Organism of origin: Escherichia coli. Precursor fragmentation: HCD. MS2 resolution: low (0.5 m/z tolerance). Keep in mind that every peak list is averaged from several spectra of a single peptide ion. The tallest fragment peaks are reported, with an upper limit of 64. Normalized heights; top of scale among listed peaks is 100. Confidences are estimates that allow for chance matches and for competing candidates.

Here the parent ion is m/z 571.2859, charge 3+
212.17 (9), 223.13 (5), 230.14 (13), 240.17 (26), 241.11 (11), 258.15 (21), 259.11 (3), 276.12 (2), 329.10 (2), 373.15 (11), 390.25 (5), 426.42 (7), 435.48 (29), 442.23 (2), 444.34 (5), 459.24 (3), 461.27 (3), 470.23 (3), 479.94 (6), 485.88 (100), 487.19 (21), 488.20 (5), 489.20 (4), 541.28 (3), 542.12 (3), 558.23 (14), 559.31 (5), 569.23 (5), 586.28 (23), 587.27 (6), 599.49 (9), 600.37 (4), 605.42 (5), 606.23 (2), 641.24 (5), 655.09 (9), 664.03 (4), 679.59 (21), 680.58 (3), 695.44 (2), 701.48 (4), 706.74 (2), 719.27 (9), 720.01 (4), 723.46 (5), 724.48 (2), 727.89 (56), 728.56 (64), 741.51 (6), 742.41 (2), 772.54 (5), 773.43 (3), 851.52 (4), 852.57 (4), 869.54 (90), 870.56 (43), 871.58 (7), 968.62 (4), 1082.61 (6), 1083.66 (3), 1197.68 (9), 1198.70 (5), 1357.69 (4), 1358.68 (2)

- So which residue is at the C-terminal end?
  K, that is, lysine.

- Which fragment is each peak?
  * 230.14 = a2
* 240.17 = b2-H2O
* 258.15 = b2
* 435.48 = y8++
* 444.34 = y4
* 485.88 = y13+++
* 487.19 = a4
* 599.49 = y11++
* 679.59 = y12++
* 701.48 = y6
* 719.27 = y13-H2O++ or y13-NH3++
* 727.89 = y13++
* 772.54 = y7
* 773.43 = y7 isotope
* 869.54 = y8
* 870.56 = y8 isotope
* 968.62 = y9
* 1082.61 = y10
* 1083.66 = y10 isotope
* 1197.68 = y11
* 1198.70 = y11 isotope
* 1357.69 = y12
* 1358.68 = y12 isotope

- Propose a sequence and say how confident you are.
  EQPC(+57.02)DNVPATRPTVK, probability 99%

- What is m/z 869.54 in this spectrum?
  The m/z 869.54 peak is y8, meaning the last 8 residues (PATRPTVK), charge 1+.